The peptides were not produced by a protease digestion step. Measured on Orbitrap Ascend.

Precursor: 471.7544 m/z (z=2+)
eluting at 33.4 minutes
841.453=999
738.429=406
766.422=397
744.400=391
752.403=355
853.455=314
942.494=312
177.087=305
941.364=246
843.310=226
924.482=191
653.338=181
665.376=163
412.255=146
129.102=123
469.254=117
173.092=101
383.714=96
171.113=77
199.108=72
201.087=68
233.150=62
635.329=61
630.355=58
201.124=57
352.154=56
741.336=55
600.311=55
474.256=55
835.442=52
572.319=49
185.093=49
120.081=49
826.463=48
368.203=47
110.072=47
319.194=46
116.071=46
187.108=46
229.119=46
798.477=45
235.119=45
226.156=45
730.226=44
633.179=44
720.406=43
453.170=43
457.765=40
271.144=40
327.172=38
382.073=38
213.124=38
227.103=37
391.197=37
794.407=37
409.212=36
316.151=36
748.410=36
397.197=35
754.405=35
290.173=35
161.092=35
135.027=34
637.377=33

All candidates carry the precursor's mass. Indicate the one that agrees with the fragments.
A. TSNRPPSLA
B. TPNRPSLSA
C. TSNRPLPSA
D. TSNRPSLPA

B.

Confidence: 99%
What each peak is: y_2 (177.09), y_3 (290.17), y_5 (474.26), y_6 (630.36), y_7 (744.40), y_8 (841.45), b_2 (199.11), b_4 (469.25), b_6 (653.34), b_6^2 (327.17), b_7 (766.42), b_7^2 (383.71), b_8 (853.46), b_6-H2O (635.33), b_7-H2O (748.41), b_8-H2O (835.44), a_2 (171.11), a_7 (738.43), PS internal (185.09), SL internal (201.12), PNR internal (368.20), PNRPSL internal (665.38)